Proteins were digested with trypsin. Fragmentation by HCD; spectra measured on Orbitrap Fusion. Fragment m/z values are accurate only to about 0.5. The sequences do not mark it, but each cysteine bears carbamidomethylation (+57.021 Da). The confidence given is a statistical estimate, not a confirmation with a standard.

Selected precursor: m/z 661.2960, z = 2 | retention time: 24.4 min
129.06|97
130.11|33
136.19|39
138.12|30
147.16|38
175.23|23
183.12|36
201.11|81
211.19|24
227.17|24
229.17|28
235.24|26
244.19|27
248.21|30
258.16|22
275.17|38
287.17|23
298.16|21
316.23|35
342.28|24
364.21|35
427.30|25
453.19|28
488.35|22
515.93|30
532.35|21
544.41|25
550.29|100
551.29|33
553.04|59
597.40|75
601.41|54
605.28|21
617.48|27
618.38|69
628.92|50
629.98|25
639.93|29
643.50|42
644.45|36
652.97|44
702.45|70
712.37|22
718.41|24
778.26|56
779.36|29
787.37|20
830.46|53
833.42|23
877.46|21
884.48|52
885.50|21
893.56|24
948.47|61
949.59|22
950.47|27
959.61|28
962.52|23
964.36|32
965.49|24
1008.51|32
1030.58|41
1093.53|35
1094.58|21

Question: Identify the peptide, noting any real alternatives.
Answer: EVESVDLPHCH
Estimated confidence: 99%

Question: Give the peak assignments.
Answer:
mz,ion
138.12,y1-H2O
201.11,a2
211.19,b2-H2O
229.17,b2
298.16,y2-H2O
316.23,y2
427.30,b4-H2O
453.19,y3
532.35,y4-H2O
544.41,b5
550.29,y4
551.29,y4 13C
778.26,y6
779.36,y6 13C
877.46,y7
964.36,y8
965.49,y8 13C
1093.53,y9
1094.58,y9 13C

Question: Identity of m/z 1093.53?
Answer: At m/z 1093.53 the ion is y9, which denotes the last 9 residues (ESVDLPHCH), charge 1+.

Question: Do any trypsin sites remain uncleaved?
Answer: No site was missed.